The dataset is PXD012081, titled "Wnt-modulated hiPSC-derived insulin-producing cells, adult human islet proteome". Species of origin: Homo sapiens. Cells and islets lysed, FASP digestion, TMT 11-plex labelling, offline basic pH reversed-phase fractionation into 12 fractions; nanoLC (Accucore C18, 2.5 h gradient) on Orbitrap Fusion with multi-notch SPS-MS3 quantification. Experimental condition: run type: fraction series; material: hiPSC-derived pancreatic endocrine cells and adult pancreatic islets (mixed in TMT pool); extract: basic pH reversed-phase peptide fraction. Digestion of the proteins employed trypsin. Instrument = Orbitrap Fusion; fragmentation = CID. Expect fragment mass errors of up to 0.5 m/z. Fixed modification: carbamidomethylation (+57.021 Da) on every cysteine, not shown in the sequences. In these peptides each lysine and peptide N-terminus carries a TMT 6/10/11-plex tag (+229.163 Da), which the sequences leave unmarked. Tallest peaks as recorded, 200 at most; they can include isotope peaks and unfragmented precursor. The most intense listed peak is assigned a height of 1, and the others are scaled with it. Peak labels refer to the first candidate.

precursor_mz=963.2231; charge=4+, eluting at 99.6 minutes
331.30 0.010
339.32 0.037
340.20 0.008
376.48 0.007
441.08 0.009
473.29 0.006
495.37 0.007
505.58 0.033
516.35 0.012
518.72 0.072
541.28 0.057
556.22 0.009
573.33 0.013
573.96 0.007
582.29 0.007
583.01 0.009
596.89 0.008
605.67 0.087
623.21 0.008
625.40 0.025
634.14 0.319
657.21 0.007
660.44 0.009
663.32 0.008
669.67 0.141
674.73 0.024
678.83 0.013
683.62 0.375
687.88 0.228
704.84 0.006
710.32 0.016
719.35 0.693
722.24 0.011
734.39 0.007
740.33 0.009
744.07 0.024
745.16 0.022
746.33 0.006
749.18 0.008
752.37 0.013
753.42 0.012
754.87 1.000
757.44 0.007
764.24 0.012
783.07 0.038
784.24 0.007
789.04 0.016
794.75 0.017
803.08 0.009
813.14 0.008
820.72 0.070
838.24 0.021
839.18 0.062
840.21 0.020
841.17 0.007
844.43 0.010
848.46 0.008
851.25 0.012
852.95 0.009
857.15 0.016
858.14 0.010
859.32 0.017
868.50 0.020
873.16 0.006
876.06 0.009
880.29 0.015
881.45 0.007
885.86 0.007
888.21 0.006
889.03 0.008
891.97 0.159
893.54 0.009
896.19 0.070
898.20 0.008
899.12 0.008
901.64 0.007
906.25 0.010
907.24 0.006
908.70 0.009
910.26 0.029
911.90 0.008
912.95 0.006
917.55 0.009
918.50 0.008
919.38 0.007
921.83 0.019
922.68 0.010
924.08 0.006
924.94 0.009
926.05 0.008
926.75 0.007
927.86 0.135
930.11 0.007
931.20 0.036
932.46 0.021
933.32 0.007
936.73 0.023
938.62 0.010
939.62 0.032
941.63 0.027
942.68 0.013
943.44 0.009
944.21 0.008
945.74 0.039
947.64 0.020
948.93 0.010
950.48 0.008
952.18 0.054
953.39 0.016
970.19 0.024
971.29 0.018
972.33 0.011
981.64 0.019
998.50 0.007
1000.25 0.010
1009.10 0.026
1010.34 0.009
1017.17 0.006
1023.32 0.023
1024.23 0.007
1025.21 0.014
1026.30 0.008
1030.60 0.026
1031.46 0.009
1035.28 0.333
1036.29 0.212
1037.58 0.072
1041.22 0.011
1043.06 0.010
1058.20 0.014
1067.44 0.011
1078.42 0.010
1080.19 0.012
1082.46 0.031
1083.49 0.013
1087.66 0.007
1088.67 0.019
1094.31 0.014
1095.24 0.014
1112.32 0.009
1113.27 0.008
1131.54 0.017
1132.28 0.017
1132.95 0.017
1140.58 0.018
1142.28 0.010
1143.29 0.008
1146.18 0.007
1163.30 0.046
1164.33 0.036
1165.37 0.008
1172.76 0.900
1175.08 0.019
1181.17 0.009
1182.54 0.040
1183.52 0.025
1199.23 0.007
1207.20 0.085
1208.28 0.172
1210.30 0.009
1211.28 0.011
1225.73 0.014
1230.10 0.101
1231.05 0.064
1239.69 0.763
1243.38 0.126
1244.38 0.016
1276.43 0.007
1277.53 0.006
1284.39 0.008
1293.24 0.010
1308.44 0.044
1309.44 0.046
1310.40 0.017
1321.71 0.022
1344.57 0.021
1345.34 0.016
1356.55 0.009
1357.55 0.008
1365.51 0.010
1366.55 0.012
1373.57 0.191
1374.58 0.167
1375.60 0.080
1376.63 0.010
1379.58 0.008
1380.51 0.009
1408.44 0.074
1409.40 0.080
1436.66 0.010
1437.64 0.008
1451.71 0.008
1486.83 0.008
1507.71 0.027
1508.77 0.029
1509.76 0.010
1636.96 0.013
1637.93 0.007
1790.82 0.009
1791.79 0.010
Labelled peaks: 1035.28 y10 | 1373.57 y13 | 744.07 y14++ | 1030.60 y19++ | 1243.38 y24++ | 605.67 b8++ | 634.14 b9++ | 683.62 b10++ | 719.35 b11++ | 1507.71 b12 | 896.19 b15++ | 1009.10 b17++ | 1082.46 b18++ | 1182.54 b20++ | 1408.44 b24++ | 1230.10 b21-H2O++ | 339.32 a1 | 1036.29 y10 isotope | 1374.58 y13 isotope | 1508.77 b12 isotope
Top hit: HQQEQEAEGVAAPADPEM(ox)VTLPLQPSSTM(ox)GQVGR (0.99)
Share of listed intensity explained: 32% | Backbone bonds with an ion: 11 of 33 | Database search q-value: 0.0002 | Source protein: Bcl-2 homologous antagonist/killer (BAK1, Q16611) | Order not fixed by the main ion series: H1-E8, P13-D15, P16-E17, V19-T20, P22-Q24, P25-R34